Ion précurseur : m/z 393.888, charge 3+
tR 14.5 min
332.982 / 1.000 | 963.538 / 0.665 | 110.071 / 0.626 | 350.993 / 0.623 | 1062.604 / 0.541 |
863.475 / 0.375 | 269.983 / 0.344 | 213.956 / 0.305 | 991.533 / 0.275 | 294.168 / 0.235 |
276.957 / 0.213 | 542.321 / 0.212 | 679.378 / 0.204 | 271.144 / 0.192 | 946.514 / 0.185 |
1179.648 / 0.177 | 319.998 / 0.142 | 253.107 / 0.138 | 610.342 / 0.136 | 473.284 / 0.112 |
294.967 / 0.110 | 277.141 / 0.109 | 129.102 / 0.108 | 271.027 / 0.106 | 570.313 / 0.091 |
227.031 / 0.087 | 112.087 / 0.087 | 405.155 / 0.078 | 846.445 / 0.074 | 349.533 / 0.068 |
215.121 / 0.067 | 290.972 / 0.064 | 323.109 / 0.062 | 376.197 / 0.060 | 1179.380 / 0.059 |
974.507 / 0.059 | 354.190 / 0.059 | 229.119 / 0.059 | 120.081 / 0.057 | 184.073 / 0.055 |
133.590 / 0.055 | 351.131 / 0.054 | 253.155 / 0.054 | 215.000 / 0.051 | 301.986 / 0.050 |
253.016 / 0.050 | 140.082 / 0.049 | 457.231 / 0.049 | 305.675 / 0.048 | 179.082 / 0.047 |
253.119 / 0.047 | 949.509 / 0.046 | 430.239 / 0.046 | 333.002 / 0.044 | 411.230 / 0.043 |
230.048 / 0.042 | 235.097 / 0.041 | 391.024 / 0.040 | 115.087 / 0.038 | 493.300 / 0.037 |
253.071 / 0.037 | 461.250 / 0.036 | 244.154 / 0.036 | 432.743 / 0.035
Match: HRYLHRQVA
Reliability: 0.99
Alternatives: none in contention
Modified residues: none
Molecular formula: C52H82N20O12
Calculated mass: 1178.6421 Da
Explained intensity: 37%
Backbone bonds with an ion: 6 of 8
Protein: Antigen peptide transporter 1 (TAP1, Q03518)
Position in protein: 574-582
Organism: Homo sapiens
Residues whose order the peaks leave open: H1-R2, V8-A9
Ion assignments:
473.284 y4
610.342 y5
305.675 y5++
294.168 b2
457.231 b3
229.119 b3++
570.313 b4
354.190 b5++
863.475 b6
991.533 b7
277.141 b2-NH3
846.445 b6-NH3
974.507 b7-NH3
542.321 a4
963.538 a7
1179.648 precursor
110.071 immonium H
112.087 immonium R-NH3

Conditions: The sample material stems from Homo sapiens. Recorded for this sample: material: lung tumor tissue; clinical group: non-small cell lung carcinoma; extract: MHC class I immunoprecipitation (W6/32), eluted peptides. Undigested sample; no protease applied. These spectra were measured on orbitrap.